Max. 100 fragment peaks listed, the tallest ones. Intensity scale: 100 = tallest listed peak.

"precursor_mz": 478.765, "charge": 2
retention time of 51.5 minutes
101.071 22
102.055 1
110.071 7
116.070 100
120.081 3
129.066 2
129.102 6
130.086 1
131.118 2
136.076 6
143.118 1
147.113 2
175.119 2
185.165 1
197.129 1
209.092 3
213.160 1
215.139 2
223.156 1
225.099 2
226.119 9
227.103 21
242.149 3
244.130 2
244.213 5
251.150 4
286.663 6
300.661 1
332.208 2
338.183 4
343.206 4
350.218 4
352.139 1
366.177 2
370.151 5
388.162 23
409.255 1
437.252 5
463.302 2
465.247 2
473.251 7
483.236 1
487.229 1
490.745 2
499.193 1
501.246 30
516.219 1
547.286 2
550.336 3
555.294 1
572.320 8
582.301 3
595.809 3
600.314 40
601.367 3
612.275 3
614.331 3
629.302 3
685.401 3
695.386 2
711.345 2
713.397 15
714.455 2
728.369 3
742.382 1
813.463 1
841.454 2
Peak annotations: 116.07 y1 | 244.13 y2 | 388.16 b3 | 501.25 b4 | 600.31 b5 | 300.66 b5^2 | 713.40 b6 | 841.45 b7 | 226.12 y2-H2O | 227.10 y2-NH3 | 370.15 b3-H2O | 483.24 b4-H2O | 582.30 b5-H2O | 695.39 b6-H2O | 473.25 a4 | 572.32 a5 | 685.40 a6 | 813.46 a7 | 185.17 internal LV-CO | 213.16 internal LV | 223.16 internal HL-CO | 225.10 internal SH | 242.15 internal IQ | 251.15 internal HL | 338.18 internal SHL | 350.22 internal HLV | 437.25 internal SHLV | 463.30 internal HLVI | 101.07 Q immonium | 110.07 H immonium | 136.08 Y immonium
Peptide candidates:
1) YSHLVIQP, probability 99%
Molecular formula: C45H69N11O12 | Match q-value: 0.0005 | Source protein: Acetyl-CoA synthetase, putative (EHI_178960, C4LUV9) | Position in protein: 706-713 | Precursor neutral mass: 955.515 Da | Order not shown by the fragments: Y1-H3

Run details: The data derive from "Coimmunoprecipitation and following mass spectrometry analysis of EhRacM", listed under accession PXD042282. This sample is of Entamoeba histolytica HM-1:IMSS origin. The sample: strain: HM-1:IMSS; material: trophozoites; genotype: HA-EhRacM overexpression; treatment: DSP crosslinking; medium: BIS medium; extract: anti-HA co-immunoprecipitation eluate. The enzyme used for digestion was trypsin. MS instrument: Orbitrap Fusion Lumos.